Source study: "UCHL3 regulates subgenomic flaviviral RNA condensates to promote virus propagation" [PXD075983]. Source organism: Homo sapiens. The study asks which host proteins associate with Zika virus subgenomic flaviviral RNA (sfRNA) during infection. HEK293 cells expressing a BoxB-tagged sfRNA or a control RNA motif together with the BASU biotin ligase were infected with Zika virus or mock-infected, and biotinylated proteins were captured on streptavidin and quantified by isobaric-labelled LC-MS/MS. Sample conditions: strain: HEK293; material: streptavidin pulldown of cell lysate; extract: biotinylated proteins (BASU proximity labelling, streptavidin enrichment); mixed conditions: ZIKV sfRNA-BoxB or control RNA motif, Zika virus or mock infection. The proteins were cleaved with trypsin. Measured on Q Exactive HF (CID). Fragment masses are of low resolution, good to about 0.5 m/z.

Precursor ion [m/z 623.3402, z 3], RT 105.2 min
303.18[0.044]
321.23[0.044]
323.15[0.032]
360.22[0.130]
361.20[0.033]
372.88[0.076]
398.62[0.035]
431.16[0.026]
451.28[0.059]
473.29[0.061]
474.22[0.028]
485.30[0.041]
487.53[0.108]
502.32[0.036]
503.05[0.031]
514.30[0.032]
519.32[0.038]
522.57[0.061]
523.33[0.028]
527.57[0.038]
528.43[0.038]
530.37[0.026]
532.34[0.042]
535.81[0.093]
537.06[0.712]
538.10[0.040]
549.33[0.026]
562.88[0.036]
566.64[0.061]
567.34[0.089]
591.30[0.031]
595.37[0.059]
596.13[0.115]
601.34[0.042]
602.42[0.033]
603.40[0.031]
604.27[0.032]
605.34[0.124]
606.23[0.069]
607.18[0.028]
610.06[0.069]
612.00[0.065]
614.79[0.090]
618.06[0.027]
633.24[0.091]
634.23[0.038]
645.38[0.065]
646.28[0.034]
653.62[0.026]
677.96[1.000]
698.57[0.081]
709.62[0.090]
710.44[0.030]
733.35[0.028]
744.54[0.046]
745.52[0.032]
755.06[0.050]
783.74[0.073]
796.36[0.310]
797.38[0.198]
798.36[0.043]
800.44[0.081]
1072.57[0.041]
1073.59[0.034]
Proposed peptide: [TMTpro]-VQLVDNVYC[Carbamidomethyl]IGQR
Certainty: firm
Modified residues: a TMTpro tag on the N-terminus and carbamidomethylation on C9
Chemical formula: C75[13C]7H135N21[15N]2O24S
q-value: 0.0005
Organism: Homo sapiens
Stretches of unproven order: V1-Q2, D5-N6, Q12-R13
Fragment assignments:
m/z 537.06: b7++
m/z 796.36: y6
m/z 797.38: y6 M+1
m/z 360.22: y3
m/z 487.53: b6++
m/z 633.24: y5
m/z 698.57: b9++
m/z 645.38: b3
m/z 473.29: y4
m/z 744.54: b4
m/z 303.18: y2
m/z 532.34: b2
m/z 1072.57: b7
m/z 634.23: y5 M+1
m/z 562.88: y9++
m/z 646.28: b3 M+1
m/z 1073.59: b7 M+1
m/z 361.20: y3 M+1
m/z 514.30: b2-H2O